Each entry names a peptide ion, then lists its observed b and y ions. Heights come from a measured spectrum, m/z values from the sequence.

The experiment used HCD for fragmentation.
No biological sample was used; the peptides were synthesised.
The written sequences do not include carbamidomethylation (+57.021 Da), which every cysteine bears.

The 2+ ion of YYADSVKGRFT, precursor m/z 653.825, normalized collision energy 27
120.066 13 y1
327.134 41 b2
397.730 7 y7^2+
398.171 12 b3
455.243 18 y8^2+
480.257 31 y4
490.762 79 y9^2+
513.198 14 b4
520.762 15 b9^2+
572.293 44 y10^2+
594.296 23 b10^2+
600.230 6 b5
608.352 49 y5
699.298 4 b6
707.420 16 y6
794.452 38 y7
909.479 41 y8
980.516 100 y9
1143.579 10 y10

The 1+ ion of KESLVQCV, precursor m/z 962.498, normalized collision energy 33
118.086 3 y1
258.145 51 b2
278.117 53 y2
345.177 21 b3
406.175 33 y3
458.261 52 b4
505.244 9 y4
557.329 100 b5
618.328 3 y5
685.388 47 b6
705.360 3 y6
845.419 21 b7

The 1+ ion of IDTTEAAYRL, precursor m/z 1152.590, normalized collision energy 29
431.214 1 b4
451.266 2 y3
522.303 2 y4
560.256 2 b5
593.341 19 y5
631.293 4 b6
702.330 4 b7
823.431 3 y7
865.394 2 b8
924.479 100 y8
1021.495 10 b9
1039.505 60 y9

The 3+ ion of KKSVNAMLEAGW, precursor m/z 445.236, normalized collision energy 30
129.102 11 b2^2+
205.097 100 y1
257.197 4 b2
262.119 70 y2
314.692 2 b6^2+
333.156 4 y3
344.229 1 b3
380.213 10 b7^2+
436.755 10 b8^2+
443.298 3 b4
501.276 19 b9^2+
536.795 4 b10^2+
565.305 3 b11^2+
628.378 12 b6
759.418 21 b7
872.502 10 b8
1001.545 8 b9

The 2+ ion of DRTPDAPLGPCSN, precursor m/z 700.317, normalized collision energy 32
133.061 17 y1
220.093 25 y2
272.135 10 b2
328.654 1 b6^2+
373.183 15 b3
377.180 14 b7^2+
380.123 13 y3
433.722 4 b8^2+
462.233 12 b9^2+
470.236 4 b4
477.176 56 y4
510.759 4 b10^2+
534.198 52 y5
585.263 80 b5
590.774 1 b11^2+
634.290 1 b12^2+
647.282 5 y6
656.300 88 b6
744.334 44 y7
753.353 7 b7
815.372 6 y8
866.437 90 b8
923.458 100 b9
1020.511 1 b10
1027.451 2 y10
1128.499 1 y11
1180.542 12 b11
1267.574 2 b12

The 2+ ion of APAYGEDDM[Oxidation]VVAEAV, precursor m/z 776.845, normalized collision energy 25
118.086 16 y1
169.097 2 b2
189.123 56 y2
240.134 3 b3
318.166 11 y3
389.203 14 y4
403.198 2 b4
488.271 5 y5
589.262 3 b6
704.289 3 b7
819.316 3 b8
966.351 37 b9
1065.419 100 b10
1093.472 3 y10
1164.488 68 b11
1235.525 25 b12
1364.568 14 b13
1435.605 3 b14

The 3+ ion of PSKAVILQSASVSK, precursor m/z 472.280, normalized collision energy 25
147.113 17 y1
157.097 3 b3^2+
185.092 5 b2
234.145 12 y2
242.150 14 b5^2+
289.661 5 y6^2+
298.692 25 b6^2+
313.187 8 b3
333.213 5 y3
353.690 9 y7^2+
355.234 22 b7^2+
384.224 6 b4
410.232 12 y8^2+
419.263 13 b8^2+
420.245 16 y4
483.293 16 b5
491.282 21 y5
578.314 100 y6
596.377 42 b6
659.390 14 y13^2+
706.373 61 y7
709.461 15 b7
819.457 17 y8

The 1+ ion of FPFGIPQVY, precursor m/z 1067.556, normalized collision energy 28
182.081 1 y1
245.128 5 b2
281.150 1 y2
392.197 2 b3
409.208 2 y3
449.218 17 b4
506.261 100 y4
562.302 48 b5
619.345 2 y5
659.355 1 b6
676.366 1 y6
787.414 4 b7
823.435 1 y7
886.482 10 b8
920.488 2 y8

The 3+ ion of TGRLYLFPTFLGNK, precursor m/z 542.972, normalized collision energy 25
147.113 1 y1
261.156 2 y2
289.668 1 y5^2+
296.166 1 b5^2+
315.178 1 b3
318.177 7 y3
352.708 9 b6^2+
388.719 96 y7^2+
426.242 13 b7^2+
428.262 1 b4
431.261 7 y4
462.253 14 y8^2+
474.769 3 b8^2+
525.293 2 b9^2+
578.330 15 y5
591.325 9 b5
598.827 1 b10^2+
679.377 18 y6
704.409 67 b6
776.430 100 y7
851.477 67 b7
923.499 5 y8
1036.583 1 y9
1049.578 1 b9
1196.646 1 b10

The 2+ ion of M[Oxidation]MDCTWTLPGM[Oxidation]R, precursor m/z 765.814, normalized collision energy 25
175.119 7 y1
279.083 13 b2
379.176 3 y3
394.110 10 b3
476.229 100 y4
554.141 4 b4
589.313 20 y5
655.188 4 b5
690.360 29 y6
841.268 3 b6
876.440 25 y7
942.315 3 b7
977.487 10 y8
1055.400 8 b8
1137.518 7 y9
1252.545 22 y10

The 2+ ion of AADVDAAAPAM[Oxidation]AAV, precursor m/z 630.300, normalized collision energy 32
118.086 21 y1
143.081 29 b2
189.123 22 y2
258.108 100 b3
260.160 5 y3
357.177 25 b4
407.196 7 y4
472.204 30 b5
543.241 29 b6
575.286 69 y6
614.278 45 b7
646.323 21 y7
685.315 44 b8
853.405 26 b10
1000.440 8 b11

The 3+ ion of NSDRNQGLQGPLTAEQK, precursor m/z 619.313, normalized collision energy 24
147.113 2 y1
202.082 6 b2
275.171 5 y2
358.160 4 b6^2+
386.670 19 b7^2+
393.721 35 y7^2+
404.214 3 y3
422.232 28 y8^2+
443.212 25 b8^2+
475.251 12 y4
486.261 26 y9^2+
507.242 39 b9^2+
535.752 39 b10^2+
542.803 3 y10^2+
571.314 2 y11^2+
576.299 19 y5
584.279 1 b11^2+
587.253 3 b5
640.821 4 b12^2+
689.383 5 y6
691.345 4 b13^2+
715.312 10 b6
770.416 4 y14^2+
772.333 28 b7
786.436 53 y7
791.384 1 b15^2+
827.929 12 y15^2+
843.457 100 y8
855.414 1 b16^2+
871.445 5 y16^2+
885.417 40 b8
971.516 41 y9
1013.476 18 b9
1070.497 16 b10
1084.600 2 y10
1141.621 1 y11

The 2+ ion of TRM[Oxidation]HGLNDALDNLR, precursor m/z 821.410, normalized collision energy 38
175.119 70 y1
258.156 20 b2
288.203 10 y2
402.246 100 y3
405.191 5 b3
471.217 10 b8^2+
517.273 7 y4
619.318 15 y11^2+
620.791 7 b11^2+
701.394 80 y6
930.464 16 y8
1043.548 11 y9
1100.569 49 y10
1237.628 24 y11

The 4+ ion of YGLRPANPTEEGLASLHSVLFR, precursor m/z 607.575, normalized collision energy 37
175.119 28 y1
221.092 6 b2
294.169 3 b5^2+
322.187 11 y2
379.719 24 y6^2+
386.709 11 b7^2+
435.271 14 y3
479.777 9 y8^2+
490.277 17 b4
515.296 15 y9^2+
534.340 12 y4
600.348 17 y11^2+
621.372 53 y5
658.367 17 b6
664.870 6 y12^2+
729.391 9 y13^2+
736.403 4 y20^3+
758.431 56 y6
772.410 100 b7
779.915 4 y14^2+
828.441 5 y15^2+
871.515 15 y7
958.547 35 y8
1029.584 29 y9
1142.668 4 y10
1199.690 12 y11